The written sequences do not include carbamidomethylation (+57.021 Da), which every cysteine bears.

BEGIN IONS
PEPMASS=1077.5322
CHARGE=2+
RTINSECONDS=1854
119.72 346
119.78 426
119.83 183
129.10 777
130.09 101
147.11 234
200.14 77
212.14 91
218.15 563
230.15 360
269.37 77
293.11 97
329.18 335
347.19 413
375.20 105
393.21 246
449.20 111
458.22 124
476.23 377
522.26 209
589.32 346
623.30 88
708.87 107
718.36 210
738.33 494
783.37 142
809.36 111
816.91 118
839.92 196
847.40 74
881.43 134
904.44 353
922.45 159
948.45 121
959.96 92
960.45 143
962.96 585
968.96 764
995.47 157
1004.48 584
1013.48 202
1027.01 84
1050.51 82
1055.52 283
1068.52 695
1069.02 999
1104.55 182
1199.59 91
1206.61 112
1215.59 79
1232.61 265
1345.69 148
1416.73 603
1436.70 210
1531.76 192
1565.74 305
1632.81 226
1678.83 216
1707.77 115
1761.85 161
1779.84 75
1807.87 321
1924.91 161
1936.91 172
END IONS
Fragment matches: 147.11 -> y1+ +K, 218.15 -> y2+ +A, 347.19 -> y3+ +E, 476.23 -> y4+ +E, 589.32 -> y5+ +L, 718.36 -> y6+ +E, 847.40 -> y7+ +E, 948.45 -> y8+ +T, 1104.55 -> y9+ +R, 1232.61 -> y10+ +Q, 1345.69 -> y11+ +I, 1416.73 -> y12+ +A, 708.87 -> y12++, 1531.76 -> y13+ +D, 1632.81 -> y14+ +T, 816.91 -> y14++, 1761.85 -> y15+ +E, 881.43 -> y15++, 1924.91 -> y16+ +Y, 962.96 -> y16++, 1027.01 -> y17++ +K, 230.15 -> b2+ +TK, 393.21 -> b3+ +Y, 522.26 -> b4+ +E, 623.30 -> b5+ +T, 738.33 -> b6+ +D, 809.36 -> b7+ +A, 922.45 -> b8+ +I, 1050.51 -> b9+ +Q, 1206.61 -> b10+ +R, 1436.70 -> b12+ +TE, 1565.74 -> b13+ +E, 783.37 -> b13++, 1678.83 -> b14+ +L, 839.92 -> b14++, 1807.87 -> b15+ +E, 904.44 -> b15++, 1936.91 -> b16+ +E, 968.96 -> b16++, 1004.48 -> b17++ +A, 129.10 -> y1-H2O+, 130.09 -> y1-NH3+, 200.14 -> y2-H2O+, 329.18 -> y3-H2O+, 458.22 -> y4-H2O+, 1215.59 -> y10-NH3+, 212.14 -> b2-H2O+, 375.20 -> b3-H2O+, 959.96 -> b16-H2O++, 960.45 -> b16-NH3++, 995.47 -> b17-H2O++, 1068.52 -> precursor-H2O++, 1069.02 -> precursor-NH3++, 293.11 -> int. YE
Top hit: TKYETDAIQRTEELEEAK
Certainty: 99%
Theoretical neutral mass: 2153.0488 Da | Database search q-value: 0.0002

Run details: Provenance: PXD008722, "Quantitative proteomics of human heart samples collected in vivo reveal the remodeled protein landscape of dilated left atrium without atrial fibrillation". The sample derives from Homo sapiens. The sample: material: right atrium biopsy; clinical group: mitral valve regurgitation; fraction: 9. Proteolytic enzyme: trypsin. Data were collected with HCD fragmentation on Q Exactive.